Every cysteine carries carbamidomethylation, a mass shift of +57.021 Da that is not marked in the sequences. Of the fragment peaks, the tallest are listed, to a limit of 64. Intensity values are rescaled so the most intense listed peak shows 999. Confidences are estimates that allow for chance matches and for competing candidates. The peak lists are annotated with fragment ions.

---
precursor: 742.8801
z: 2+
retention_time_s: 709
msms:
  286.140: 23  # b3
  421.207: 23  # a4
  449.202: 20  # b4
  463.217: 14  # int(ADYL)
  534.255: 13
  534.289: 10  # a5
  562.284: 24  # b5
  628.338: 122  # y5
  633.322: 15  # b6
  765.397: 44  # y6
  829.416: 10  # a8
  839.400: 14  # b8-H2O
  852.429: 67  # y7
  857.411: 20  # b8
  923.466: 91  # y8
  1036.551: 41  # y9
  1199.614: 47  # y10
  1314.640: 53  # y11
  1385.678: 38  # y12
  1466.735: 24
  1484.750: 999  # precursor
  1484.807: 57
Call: VADYLASHPQVER - 99%
Modifications: none | Molecular formula: C65H101N19O21 | Calculated mass: 1483.7419 Da | Intensity explained: 95% | Backbone bonds with an ion: 8 of 12 | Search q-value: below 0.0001 | Source protein: O-acetylhomoserine/O-acetylserine sulfhydrylase (Amuc_2013, B2UP52) | Organism: Akkermansia muciniphila | Observed mass: 1483.746 Da

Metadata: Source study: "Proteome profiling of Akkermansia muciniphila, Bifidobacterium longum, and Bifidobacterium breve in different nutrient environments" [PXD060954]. The sample under study is from Akkermansia muciniphila ATCC BAA-835. Cleavage enzyme: trypsin. Data were collected on timsTOF Pro.